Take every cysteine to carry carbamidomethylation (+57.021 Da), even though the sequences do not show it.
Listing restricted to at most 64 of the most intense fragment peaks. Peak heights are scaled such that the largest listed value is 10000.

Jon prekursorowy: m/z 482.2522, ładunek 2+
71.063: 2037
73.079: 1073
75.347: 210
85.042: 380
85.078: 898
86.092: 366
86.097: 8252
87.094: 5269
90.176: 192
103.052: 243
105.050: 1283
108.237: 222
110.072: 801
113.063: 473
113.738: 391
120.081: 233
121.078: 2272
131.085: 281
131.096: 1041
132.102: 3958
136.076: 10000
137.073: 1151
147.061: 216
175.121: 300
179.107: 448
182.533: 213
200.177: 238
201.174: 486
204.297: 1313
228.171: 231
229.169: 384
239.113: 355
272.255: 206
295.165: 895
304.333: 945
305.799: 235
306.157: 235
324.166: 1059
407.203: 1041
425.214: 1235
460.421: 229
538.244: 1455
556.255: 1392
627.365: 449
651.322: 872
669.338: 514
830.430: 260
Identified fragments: y1 = 132.102, y2 = 295.165, b3 = 324.166, b4 = 425.214, b5 = 556.255, b6 = 669.338, b3-H2O = 306.157, b4-H2O = 407.203, b5-H2O = 538.244, b6-H2O = 651.322, int HT = 239.113, imm. L/I = 86.097, imm. H = 110.072, imm. Y = 136.076
Candidate: SVHTMLYL, confident
Modifications: none | Elemental formula: C44H70N10O12S | Protein: Glucosylceramidase (1281524, Q7PXX9) | Protein's organism: Anopheles gambiae

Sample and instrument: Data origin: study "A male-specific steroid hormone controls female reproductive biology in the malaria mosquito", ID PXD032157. Species sampled: Anopheles gambiae str. PEST. The sample: material: female atrium (lower reproductive tract); treatment: mated to unlabelled male; time: 24 hours post-mating; extract: pellet (insoluble fraction). The proteins underwent trypsin digestion. Instrument: Q Exactive HF (fragmentation by HCD).